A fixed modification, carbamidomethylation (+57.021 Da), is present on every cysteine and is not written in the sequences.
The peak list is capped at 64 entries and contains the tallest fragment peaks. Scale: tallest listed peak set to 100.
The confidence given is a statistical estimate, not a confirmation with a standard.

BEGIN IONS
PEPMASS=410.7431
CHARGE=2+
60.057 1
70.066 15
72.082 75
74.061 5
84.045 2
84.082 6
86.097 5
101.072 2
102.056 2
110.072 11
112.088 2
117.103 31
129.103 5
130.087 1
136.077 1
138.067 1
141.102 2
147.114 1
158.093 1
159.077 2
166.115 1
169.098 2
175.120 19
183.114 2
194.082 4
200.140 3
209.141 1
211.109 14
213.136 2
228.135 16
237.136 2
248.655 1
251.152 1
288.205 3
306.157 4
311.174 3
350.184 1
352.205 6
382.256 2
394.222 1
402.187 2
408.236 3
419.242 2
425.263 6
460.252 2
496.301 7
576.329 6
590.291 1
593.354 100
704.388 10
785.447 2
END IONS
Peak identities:
175.120 y1 +R
288.205 y2 +L
425.263 y3 +H
496.301 y4 +A
248.655 y4^2
593.354 y5 +P
228.135 b2 +VQ
158.093 y1-NH3
408.236 y3-NH3
576.329 y5-NH3
704.388 y6-NH3
211.109 b2-NH3
200.140 a2
141.102 int(PA-CO)
169.098 int(PA)
251.152 int(HL)
306.157 int(PAH)
419.242 int(PAHL)
70.066 Imm-P
72.082 Imm-V
84.045 Imm-Q-NH3
86.097 Imm-L/I
101.072 Imm-Q
110.072 Imm-H
112.088 Imm-R-NH3
Best match: VQPAHLR 99%
Modified residues: none; Error: +0.2 ppm; Cleavages seen: 5 of 6; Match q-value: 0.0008; Protein: ATP-dependent 6-phosphofructokinase (pfkA2, A0ABY3ZCT0); Residues the ladder does not order: V1-Q2

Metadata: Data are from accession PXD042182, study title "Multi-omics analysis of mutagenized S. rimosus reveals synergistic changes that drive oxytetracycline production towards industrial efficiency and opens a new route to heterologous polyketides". The biological source of the sample is Streptomyces rimosus subsp. rimosus. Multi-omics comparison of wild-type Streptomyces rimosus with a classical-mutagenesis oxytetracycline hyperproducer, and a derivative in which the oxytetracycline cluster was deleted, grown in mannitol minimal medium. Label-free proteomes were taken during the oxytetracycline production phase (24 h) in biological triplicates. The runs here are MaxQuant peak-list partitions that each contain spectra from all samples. Conditions of this sample: material: cells. Digestion: trypsin. Spectra from Q Exactive HF. The peak lists were processed by MaxQuant, which moves fragments of known charge to their 1+ m/z.